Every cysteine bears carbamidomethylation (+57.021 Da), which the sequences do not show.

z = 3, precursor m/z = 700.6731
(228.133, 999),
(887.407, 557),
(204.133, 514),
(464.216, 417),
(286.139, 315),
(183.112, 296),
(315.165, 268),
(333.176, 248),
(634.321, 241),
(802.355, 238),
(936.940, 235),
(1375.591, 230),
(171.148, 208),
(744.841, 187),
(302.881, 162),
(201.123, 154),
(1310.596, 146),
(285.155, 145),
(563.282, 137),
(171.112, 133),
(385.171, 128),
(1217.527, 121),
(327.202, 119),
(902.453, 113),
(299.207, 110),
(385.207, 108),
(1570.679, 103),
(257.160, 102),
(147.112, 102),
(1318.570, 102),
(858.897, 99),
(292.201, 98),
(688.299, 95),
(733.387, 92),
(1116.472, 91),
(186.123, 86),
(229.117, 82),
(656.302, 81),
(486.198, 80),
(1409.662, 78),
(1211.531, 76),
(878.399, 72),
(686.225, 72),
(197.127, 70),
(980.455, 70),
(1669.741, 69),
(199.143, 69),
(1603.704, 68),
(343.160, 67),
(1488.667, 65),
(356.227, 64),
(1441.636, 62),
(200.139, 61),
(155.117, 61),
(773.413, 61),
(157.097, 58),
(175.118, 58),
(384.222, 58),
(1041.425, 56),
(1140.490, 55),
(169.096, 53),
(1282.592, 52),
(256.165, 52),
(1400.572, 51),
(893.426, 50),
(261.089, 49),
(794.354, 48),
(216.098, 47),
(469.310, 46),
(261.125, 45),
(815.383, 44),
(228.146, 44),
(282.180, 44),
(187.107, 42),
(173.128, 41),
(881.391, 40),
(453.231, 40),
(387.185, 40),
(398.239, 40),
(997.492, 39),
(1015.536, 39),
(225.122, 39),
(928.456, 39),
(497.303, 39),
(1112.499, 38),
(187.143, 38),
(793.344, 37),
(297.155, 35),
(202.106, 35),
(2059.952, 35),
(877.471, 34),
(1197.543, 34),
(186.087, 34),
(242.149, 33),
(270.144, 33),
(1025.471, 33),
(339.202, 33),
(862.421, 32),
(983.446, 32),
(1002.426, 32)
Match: unassigned

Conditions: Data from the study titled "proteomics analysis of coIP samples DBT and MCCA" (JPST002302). Source species: Mus musculus. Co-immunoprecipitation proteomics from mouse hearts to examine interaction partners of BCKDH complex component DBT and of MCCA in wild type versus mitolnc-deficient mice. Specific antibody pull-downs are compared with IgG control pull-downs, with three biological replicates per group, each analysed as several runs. Sample conditions: treatment: anti-DBT antibody pull-down. Cleaved with trypsin. Which instrument and fragmentation? Q Exactive and HCD.